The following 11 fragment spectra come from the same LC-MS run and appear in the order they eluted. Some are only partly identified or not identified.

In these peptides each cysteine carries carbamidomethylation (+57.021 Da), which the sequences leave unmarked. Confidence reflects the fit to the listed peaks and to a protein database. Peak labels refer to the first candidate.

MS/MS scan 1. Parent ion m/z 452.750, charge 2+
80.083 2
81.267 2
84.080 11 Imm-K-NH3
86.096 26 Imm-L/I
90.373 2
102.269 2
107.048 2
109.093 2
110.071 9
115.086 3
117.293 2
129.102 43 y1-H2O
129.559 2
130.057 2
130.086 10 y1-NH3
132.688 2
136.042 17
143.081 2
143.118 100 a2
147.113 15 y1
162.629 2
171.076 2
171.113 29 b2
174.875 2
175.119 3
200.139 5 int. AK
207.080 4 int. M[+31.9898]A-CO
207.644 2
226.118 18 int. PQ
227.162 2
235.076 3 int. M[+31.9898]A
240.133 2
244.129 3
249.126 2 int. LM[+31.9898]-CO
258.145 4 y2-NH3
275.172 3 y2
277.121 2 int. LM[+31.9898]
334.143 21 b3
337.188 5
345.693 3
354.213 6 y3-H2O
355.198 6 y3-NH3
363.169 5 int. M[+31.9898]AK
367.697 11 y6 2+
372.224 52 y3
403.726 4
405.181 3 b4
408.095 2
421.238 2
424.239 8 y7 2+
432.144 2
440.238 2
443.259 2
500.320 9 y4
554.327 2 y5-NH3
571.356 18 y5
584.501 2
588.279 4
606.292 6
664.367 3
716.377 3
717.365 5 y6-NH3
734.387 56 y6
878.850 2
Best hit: GLM[+31.9898]AKPQK, probability 90%

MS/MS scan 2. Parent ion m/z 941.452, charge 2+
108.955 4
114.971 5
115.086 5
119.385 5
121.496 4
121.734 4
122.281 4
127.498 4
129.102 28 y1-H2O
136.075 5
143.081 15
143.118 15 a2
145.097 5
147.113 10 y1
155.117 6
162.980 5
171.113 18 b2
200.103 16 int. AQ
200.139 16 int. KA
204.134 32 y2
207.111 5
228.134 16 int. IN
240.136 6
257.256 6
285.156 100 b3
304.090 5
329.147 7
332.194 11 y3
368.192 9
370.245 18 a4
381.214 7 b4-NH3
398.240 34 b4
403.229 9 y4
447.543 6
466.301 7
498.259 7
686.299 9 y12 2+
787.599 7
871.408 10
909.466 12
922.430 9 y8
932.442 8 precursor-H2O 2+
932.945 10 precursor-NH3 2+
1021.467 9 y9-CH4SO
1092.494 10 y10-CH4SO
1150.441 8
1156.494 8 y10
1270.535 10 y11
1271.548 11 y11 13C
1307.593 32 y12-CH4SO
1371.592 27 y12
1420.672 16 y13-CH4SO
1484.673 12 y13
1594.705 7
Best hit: GINLLTNAM[+31.9898]DEM[+15.9949]KAQGK, probability 90%

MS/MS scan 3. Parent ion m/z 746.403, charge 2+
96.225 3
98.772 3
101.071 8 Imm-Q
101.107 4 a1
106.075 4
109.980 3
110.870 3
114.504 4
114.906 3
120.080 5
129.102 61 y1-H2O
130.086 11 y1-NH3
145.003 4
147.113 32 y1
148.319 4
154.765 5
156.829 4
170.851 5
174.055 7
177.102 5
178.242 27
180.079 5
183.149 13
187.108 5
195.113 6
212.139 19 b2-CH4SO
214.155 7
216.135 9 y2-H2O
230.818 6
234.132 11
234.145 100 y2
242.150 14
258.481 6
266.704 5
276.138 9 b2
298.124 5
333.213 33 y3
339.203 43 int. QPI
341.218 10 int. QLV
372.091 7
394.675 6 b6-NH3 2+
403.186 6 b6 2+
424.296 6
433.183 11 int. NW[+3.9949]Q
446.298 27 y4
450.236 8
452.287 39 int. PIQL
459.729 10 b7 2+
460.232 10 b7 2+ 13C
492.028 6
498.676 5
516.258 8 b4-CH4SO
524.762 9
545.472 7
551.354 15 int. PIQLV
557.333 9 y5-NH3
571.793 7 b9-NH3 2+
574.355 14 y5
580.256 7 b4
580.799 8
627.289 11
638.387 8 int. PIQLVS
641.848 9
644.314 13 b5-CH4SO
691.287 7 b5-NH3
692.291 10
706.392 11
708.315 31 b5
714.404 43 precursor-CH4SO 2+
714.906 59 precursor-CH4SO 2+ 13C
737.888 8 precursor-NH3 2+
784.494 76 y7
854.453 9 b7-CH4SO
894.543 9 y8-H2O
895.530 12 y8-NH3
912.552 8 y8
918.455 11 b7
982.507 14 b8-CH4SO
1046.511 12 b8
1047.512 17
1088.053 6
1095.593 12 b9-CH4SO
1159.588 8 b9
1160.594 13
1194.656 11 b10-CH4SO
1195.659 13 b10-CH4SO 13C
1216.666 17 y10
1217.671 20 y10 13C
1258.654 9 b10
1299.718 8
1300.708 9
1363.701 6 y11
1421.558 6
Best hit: KM[+15.9949]NW[+3.9949]QPIQLVSK, probability 90%

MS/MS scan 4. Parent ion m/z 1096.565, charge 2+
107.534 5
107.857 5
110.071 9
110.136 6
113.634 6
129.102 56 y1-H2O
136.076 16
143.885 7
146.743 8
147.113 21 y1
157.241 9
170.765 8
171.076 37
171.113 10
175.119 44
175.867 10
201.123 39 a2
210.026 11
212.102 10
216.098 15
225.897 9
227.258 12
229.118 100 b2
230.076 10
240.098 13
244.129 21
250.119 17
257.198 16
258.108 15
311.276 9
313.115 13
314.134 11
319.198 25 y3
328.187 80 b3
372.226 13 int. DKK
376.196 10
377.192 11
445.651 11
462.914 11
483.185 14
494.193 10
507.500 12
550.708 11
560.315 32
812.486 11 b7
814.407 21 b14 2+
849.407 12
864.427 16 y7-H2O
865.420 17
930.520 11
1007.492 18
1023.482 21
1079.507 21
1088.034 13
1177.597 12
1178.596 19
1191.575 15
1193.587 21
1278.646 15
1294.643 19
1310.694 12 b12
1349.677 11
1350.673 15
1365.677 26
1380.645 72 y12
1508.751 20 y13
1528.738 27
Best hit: DLVIDKKPTGENW[+15.9949]DFVTAK, probability 40%; else another sequence or form, probability 60%

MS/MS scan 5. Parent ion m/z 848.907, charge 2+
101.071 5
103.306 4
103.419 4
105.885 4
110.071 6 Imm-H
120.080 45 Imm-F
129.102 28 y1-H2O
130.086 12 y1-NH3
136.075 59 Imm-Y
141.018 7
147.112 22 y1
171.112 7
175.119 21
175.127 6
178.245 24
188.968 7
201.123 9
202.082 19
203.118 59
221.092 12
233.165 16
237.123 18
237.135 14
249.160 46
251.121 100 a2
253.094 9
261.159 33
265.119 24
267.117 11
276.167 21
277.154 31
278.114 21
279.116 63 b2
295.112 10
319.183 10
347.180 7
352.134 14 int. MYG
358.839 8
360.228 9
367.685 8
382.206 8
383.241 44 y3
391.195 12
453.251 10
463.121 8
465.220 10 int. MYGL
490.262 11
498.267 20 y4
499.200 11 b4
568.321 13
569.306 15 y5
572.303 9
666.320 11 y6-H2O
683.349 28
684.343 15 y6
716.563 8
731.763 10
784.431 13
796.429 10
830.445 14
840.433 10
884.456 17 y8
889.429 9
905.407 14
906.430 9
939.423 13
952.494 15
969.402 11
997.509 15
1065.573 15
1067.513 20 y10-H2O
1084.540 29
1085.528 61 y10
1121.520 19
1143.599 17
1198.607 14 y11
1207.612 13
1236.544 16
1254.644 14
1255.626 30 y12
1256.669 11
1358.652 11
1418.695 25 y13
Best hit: FMYGLSNSLDAN[+0.9840]HVK, probability 80%; else FMYGLSN[+0.9840]SLDANHVK, probability 5%; else another sequence or form, probability 15%

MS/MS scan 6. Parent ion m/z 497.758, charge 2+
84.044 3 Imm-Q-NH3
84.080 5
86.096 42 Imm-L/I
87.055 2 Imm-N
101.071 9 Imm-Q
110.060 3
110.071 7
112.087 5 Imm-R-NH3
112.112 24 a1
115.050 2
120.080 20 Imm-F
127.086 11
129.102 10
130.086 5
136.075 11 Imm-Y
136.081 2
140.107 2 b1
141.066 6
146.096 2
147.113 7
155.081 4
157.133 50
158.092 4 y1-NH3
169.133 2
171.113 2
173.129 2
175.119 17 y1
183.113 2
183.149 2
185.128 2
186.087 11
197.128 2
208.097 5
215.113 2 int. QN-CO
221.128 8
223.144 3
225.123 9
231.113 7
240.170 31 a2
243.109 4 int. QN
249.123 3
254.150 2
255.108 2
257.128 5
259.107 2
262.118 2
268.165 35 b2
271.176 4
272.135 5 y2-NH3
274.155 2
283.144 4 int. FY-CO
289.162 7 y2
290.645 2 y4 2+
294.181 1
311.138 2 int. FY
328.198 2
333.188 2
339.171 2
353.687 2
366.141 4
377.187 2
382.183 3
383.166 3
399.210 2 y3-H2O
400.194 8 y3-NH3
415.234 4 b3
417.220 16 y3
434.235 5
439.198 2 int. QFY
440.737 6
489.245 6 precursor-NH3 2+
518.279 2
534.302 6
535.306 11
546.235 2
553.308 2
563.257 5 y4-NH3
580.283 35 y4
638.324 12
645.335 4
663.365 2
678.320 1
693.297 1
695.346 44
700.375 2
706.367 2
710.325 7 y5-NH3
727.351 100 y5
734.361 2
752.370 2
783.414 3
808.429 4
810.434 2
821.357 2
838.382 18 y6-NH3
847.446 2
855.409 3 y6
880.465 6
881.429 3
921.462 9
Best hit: [+26.0157]-LQFYQNR, probability 90%

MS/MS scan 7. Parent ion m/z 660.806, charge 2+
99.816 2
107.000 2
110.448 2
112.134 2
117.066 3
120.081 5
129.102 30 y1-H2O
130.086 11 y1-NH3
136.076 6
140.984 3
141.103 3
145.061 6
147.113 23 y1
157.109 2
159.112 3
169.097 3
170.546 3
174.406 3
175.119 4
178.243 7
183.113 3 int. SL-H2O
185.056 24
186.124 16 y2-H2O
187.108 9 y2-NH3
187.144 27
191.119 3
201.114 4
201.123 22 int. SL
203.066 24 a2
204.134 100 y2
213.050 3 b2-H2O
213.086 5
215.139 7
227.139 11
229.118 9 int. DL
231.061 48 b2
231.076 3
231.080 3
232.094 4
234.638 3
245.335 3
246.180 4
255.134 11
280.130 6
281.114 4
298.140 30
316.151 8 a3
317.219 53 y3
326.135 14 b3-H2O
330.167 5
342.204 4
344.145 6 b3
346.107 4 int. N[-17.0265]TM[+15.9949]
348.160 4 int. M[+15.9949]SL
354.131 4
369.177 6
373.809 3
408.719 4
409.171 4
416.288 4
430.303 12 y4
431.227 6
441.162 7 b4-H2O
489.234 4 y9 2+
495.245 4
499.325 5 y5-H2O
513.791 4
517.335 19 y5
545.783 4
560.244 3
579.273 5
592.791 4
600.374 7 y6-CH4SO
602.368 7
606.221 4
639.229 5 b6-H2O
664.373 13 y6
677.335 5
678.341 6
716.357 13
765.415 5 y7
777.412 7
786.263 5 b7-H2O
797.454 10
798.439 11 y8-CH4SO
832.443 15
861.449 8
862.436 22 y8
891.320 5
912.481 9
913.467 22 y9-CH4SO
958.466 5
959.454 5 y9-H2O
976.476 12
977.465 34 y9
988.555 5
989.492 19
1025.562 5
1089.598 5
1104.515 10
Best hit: DDLDN[-17.0265]TM[+15.9949]SLLGK, probability 75%; else another sequence or form, probability 25%

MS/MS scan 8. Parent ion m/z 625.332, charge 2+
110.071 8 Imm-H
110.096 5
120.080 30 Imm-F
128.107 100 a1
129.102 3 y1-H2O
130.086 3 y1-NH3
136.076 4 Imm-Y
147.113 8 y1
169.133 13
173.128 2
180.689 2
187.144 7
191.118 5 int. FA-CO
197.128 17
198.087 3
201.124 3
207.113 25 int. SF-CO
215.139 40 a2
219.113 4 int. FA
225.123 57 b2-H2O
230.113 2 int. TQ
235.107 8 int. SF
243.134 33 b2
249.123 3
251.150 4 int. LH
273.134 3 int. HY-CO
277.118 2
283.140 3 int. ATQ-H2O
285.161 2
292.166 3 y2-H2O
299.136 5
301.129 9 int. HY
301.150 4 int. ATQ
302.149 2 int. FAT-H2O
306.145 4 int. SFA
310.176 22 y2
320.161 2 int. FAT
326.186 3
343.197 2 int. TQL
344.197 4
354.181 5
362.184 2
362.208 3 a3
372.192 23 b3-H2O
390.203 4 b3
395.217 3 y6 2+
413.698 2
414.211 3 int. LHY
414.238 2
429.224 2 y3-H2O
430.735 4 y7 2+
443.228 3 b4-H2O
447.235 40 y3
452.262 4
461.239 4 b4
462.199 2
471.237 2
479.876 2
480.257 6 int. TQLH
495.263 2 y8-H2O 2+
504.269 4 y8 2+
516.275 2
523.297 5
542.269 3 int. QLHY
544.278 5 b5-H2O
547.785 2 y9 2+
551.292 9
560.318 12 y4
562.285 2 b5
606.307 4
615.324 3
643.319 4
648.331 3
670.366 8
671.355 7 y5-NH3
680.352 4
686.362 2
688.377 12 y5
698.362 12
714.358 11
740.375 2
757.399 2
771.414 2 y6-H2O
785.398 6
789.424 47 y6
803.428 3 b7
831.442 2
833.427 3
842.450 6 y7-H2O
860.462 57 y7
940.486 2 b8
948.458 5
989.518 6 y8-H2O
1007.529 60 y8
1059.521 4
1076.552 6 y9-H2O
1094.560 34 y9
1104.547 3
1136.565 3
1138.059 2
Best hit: [+42.0106]-LSFATQLHYK, probability 80%; else another sequence or form, probability 20%

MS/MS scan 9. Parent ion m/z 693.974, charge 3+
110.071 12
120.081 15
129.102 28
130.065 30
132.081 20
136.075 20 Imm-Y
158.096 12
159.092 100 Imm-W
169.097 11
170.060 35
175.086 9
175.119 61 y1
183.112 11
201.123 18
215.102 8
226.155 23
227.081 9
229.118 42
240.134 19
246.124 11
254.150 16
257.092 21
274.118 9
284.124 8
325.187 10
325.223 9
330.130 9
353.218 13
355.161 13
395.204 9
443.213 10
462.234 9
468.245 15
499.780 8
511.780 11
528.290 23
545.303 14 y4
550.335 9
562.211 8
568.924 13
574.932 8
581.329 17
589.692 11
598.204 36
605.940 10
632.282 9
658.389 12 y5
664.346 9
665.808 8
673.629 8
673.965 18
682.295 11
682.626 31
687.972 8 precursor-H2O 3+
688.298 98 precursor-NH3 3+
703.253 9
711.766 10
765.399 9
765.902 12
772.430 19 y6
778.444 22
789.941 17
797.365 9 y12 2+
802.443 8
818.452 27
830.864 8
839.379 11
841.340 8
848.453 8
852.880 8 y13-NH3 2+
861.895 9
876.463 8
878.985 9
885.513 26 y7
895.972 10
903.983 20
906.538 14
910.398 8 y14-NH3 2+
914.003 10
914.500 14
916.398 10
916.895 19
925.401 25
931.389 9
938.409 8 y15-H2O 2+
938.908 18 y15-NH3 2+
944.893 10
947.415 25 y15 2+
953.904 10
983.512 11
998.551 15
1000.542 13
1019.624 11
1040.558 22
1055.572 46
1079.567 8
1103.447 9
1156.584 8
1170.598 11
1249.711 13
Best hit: WGDQTYYQDLNIQLER with a calcium ion in place of two protons (+37.947 Da); the site is not settled, probability 40%; else another sequence or form, probability 60%

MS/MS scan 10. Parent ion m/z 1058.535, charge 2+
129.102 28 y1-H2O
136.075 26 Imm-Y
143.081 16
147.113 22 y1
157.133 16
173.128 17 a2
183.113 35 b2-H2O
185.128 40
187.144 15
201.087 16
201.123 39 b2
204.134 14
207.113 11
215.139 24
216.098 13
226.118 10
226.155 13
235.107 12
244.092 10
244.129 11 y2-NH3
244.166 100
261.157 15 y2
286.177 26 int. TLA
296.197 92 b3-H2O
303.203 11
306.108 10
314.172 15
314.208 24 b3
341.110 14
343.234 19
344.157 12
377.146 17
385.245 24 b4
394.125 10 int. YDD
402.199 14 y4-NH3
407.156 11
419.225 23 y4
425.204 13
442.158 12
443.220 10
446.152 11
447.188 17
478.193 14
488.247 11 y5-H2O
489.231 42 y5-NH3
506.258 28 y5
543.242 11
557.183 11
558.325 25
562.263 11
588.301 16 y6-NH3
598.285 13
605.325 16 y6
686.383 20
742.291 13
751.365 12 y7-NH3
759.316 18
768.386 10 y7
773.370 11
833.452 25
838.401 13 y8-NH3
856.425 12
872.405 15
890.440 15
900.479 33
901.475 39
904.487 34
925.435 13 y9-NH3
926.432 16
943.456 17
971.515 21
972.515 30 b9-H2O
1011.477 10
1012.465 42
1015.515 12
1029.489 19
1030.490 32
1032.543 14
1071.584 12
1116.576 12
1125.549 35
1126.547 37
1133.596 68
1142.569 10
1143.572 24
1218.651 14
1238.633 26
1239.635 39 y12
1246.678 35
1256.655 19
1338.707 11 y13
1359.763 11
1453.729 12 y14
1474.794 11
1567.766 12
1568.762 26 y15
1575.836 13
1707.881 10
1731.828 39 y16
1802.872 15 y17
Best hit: VTLAYDDVLLASSYVSGTNK, probability 90%

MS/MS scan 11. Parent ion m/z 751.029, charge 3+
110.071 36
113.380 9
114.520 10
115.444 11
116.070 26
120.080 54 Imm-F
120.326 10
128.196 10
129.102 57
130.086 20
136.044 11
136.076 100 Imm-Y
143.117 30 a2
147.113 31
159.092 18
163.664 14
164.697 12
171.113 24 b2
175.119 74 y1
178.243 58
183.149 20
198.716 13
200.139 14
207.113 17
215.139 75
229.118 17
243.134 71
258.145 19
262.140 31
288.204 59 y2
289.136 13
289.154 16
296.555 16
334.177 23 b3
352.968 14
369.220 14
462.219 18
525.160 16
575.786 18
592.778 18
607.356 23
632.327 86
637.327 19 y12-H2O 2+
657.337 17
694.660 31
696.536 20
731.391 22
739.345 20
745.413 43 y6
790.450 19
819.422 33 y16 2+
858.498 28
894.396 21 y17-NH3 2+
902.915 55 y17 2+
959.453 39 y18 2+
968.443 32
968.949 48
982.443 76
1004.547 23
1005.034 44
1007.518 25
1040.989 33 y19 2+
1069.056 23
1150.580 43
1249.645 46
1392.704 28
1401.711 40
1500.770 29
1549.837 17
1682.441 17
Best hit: GIYLEAGAFAPGSYASLQEIR plus a calcium ion in place of two protons (+37.947 Da), site not determined, probability 40%; else another sequence or form, probability 60%

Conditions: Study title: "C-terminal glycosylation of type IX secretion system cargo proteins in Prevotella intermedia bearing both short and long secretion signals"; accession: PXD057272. The biological source of the sample is Prevotella intermedia ATCC 25611 = DSM 20706. Sample details: strain: ATCC 25611; medium: brain-heart infusion and tryptic soy broth with hemin, vitamin K and cysteine; time: 24 h growth. For digestion, trypsin was used. Instrument for these spectra: Orbitrap Fusion Lumos.